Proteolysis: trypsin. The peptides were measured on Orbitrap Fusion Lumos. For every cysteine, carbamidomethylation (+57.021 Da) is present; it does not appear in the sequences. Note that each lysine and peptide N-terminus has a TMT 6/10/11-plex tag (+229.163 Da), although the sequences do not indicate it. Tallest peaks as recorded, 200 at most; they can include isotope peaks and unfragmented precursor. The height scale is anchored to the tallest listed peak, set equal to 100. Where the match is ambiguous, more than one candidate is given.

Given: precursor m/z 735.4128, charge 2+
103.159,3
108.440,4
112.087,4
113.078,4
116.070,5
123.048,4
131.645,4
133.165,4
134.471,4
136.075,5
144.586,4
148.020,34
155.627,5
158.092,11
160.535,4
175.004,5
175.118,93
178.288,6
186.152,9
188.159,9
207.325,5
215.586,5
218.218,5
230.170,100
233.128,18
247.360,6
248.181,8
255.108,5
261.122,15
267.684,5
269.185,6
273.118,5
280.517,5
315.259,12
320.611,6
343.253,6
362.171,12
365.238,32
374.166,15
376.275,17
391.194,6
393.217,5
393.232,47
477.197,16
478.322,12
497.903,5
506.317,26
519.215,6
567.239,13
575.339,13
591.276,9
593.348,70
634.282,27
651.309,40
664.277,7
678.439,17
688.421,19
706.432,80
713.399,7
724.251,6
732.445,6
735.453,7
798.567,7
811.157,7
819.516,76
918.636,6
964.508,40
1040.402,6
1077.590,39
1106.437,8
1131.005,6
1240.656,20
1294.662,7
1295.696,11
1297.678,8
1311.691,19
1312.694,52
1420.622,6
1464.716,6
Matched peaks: 112.09 [R-NH3 immonium], 136.08 [Y immonium], 158.09 [y1-NH3], 175.12 [y1], 230.17 [tag ion], 233.13 [PY-CO internal], 261.12 [PY internal], 273.12 [y2-NH3], 362.17 [PYT internal], 365.24 [a1], 374.17 [y3-NH3], 391.19 [y3], 393.23 [b1], 477.20 [PYTD internal], 478.32 [a2], 506.32 [b2], 575.34 [b3-H2O], 593.35 [b3], 634.28 [y5-NH3], 651.31 [y5], 678.44 [a4], 688.42 [b4-H2O], 706.43 [b4], 819.52 [b5], 964.51 [y8], 1077.59 [y9], 1295.70 [b9]
Peptide call: YLSLLPYTDR (99%)
Monoisotopic mass: 1468.8129 Da; Mass error: -1.2 ppm; Intensity explained: 67%; Backbone bonds with an ion: 7 of 9; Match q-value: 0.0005; Measured neutral mass: 1468.811 Da; Order not shown by the fragments: P6-Y7, T8-D9